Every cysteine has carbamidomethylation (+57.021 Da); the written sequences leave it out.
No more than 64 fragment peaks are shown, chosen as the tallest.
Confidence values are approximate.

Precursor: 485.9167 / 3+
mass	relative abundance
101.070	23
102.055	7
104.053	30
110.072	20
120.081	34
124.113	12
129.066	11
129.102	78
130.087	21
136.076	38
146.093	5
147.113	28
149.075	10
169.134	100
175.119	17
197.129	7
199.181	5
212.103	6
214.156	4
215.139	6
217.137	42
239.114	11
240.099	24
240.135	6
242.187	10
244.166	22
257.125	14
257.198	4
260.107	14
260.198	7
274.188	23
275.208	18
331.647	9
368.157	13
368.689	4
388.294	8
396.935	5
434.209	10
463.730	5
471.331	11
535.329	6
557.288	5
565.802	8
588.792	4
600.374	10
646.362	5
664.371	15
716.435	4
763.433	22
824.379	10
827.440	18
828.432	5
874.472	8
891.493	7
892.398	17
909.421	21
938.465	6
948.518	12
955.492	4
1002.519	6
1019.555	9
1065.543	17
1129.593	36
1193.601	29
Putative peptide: LMQQQYEM[Oxidation]LKK (99%)
Modified residues: oxidation on M8; Elemental formula: C63H106N16O19S2; Precursor error: +1.4 ppm; Source protein: Efflux RND transporter periplasmic adaptor subunit (FUT82_12195, A0A0B7GRZ7); Residues: 132-142; Neutral mass: 1454.728 Da; Order taken from the database: L1-Q4
Assigned peaks:
m/z 147.113: y1
m/z 275.208: y2
m/z 388.294: y3
m/z 535.329: y4
m/z 664.371: y5
m/z 827.440: y6
m/z 955.492: y7
m/z 129.102: y1-H2O
m/z 130.087: y1-NH3
m/z 257.198: y2-H2O
m/z 471.331: y4-CH4SO
m/z 600.374: y5-CH4SO
m/z 646.362: y5-H2O
m/z 763.433: y6-CH4SO
m/z 891.493: y7-CH4SO
m/z 938.465: y7-NH3
m/z 1019.555: y8-CH4SO
m/z 1065.543: y8-H2O
m/z 1193.601: y9-H2O
m/z 217.137: a2
m/z 101.070: immonium Q
m/z 102.055: immonium E
m/z 104.053: immonium M
m/z 136.076: immonium Y

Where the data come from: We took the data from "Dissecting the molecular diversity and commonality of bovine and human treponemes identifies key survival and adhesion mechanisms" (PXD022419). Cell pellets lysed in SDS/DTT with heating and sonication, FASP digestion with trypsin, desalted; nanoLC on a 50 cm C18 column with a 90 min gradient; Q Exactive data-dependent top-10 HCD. Sample details: organism: Treponema phagedenis; material: cell pellet. Cleaved with trypsin. Source instrument: Q Exactive.